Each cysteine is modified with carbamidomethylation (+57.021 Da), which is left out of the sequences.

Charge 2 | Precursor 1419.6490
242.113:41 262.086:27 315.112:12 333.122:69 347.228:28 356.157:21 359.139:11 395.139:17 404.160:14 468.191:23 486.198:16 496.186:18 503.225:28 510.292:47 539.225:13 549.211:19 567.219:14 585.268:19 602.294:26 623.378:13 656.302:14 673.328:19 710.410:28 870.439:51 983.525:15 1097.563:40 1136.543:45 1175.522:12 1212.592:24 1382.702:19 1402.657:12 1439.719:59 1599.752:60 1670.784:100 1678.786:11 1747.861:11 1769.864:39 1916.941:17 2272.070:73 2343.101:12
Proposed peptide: TCAYAPSGNFVACGGLDNICSIYSLK, probability 99%
Modified residues: only the fixed ones
Chemical formula: C122H188N32O40S3
Theoretical neutral mass: 2837.2823 Da
Matched intensity: 88%
Backbone bonds with an ion: 18 of 25
Protein match: Guanine nucleotide-binding protein G(I)/G(S)/G(T) subunit beta-2 (Gnb2, P62880)
Residues: 102-127
Neutral mass: 2837.283 Da
Peak annotations: 242.113 [internal PSG] | 262.086 [b2] | 315.112 [b3-H2O] | 333.122 [b3] | 347.228 [y3] | 356.157 [internal PSGN] | 395.139 [internal CAY] | 468.191 [a4] | 496.186 [b4] | 503.225 [internal PSGNF] | 510.292 [y4] | 539.225 [a5] | 549.211 [b5-H2O] | 567.219 [b5] | 602.294 [internal PSGNFV] | 623.378 [y5] | 710.410 [y6] | 870.439 [y7] | 983.525 [y8] | 1097.563 [y9] | 1136.543 [y21++] | 1212.592 [y10] | 1382.702 [y12] | 1439.719 [y13] | 1599.752 [y14] | 1670.784 [y15] | 1769.864 [y16] | 1916.941 [y17] | 2272.070 [y21] | 2343.101 [y22]

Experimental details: Origin (species): Mus musculus. Experimental condition: genotype: wild type. Proteolytic enzyme: trypsin. Fragmentation: HCD; instrument: Q Exactive Plus.